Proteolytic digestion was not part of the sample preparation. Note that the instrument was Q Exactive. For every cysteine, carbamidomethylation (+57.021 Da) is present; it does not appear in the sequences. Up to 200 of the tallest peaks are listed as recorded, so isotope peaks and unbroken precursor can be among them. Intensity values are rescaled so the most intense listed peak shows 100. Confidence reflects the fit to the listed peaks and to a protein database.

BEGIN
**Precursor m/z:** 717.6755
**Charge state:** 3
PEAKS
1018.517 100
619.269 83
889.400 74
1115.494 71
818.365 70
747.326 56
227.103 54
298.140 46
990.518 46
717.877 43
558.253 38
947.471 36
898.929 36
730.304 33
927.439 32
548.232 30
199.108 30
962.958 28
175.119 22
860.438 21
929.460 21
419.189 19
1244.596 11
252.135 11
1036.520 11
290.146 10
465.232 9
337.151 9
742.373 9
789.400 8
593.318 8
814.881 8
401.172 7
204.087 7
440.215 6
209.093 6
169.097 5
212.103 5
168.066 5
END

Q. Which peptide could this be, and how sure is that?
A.
- EPAGPAGRAASAPEAAQAEEDR: 99%

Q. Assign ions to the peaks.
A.
y1	175.119
y2	290.146
y3	419.189
y4	548.232
y5	619.269
y6	747.326
y7	818.365
y8	889.400
y10	1115.494
y10^2	558.253
y16^2	814.881
y18^2	898.929
y19^2	927.439
y20^2	962.958
b2	227.103
b3	298.140
b12	1036.520
y6-NH3	730.304
b2-H2O	209.093
b4-H2O	337.151
b9-H2O	789.400
b10-H2O	860.438
b11-H2O	947.471
b14-H2O	1244.596
a2	199.108
PA internal	169.097

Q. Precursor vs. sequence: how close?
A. Using the theoretical m/z of 717.6736, one obtains an error of +2.7 ppm.

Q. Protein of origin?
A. Tyrosyl-DNA phosphodiesterase 2 (Tdp2, Q9JJX7, Mus musculus), residues 11 to 32.